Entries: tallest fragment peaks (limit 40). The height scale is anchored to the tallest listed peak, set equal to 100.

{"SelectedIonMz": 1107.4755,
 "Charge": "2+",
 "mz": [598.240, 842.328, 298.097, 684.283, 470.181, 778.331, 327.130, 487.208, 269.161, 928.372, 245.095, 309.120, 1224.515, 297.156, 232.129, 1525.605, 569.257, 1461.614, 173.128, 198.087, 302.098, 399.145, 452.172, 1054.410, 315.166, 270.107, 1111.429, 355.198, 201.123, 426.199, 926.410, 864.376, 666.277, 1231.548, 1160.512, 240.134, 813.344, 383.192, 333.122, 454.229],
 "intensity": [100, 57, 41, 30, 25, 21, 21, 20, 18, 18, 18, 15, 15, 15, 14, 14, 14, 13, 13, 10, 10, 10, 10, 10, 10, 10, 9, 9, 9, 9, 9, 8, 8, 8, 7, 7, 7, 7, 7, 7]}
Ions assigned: 173.128 = int(TV-CO) | 201.123 = int(TV) | 232.129 = y_2 | 245.095 = int(PM[Oxidation]) | 270.107 = int(PDG) | 297.156 = int(AQP) | 298.097 = b_2 | 302.098 = int(ADD) | 315.166 = y_3-H2O | 333.122 = int(C[Carbamidomethyl]TA) | 383.192 = int(PDGL) | 399.145 = b_3 | 452.172 = b_4-H2O | 454.229 = int(PDGLA) | 470.181 = b_4 | 569.257 = int(PDGLAD) | 598.240 = b_5 | 778.331 = b_7-CH4SO | 842.328 = b_7 | 1054.410 = b_9 | 1111.429 = b_10 | 1160.512 = b_11-CH4SO | 1224.515 = b_11 | 1231.548 = b_12-CH4SO | 1461.614 = b_14-CH4SO | 1525.605 = b_14
Suggested sequence: HC[Carbamidomethyl]TAQPM[Oxidation]PDGLADDIEGGTVN
Probability: 99%
Mods: carbamidomethylation on C2 and oxidation on M7 | Mass error: -0.0 ppm | Matched intensity: 71% | Backbone bonds with an ion: 10 of 20 | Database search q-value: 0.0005 | From protein: Elongation factor 2 (eef-2, P29691) | Taxon: Caenorhabditis elegans | Precursor neutral mass: 2212.936 Da | Specificity: one end was not made by the enzyme

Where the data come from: Source species: Caenorhabditis elegans. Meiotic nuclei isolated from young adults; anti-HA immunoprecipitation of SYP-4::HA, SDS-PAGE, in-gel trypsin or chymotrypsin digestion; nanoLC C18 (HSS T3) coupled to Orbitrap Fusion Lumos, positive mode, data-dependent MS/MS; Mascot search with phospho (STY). Sample conditions: strain: syp-4::ha(ie29); gfp::cosa-1(meIs8); genotype: HA-tagged SYP-4, GFP-tagged COSA-1; material: meiotic nuclei from germline; time: young adult (48 hours after L1); medium: peptone-enriched nematode growth medium with E. coli OP50; treatment: bait: anti-HA antibody (SYP-4::HA); extract: anti-HA immunoprecipitation, in-gel digestion. The digesting enzyme was chymotrypsin.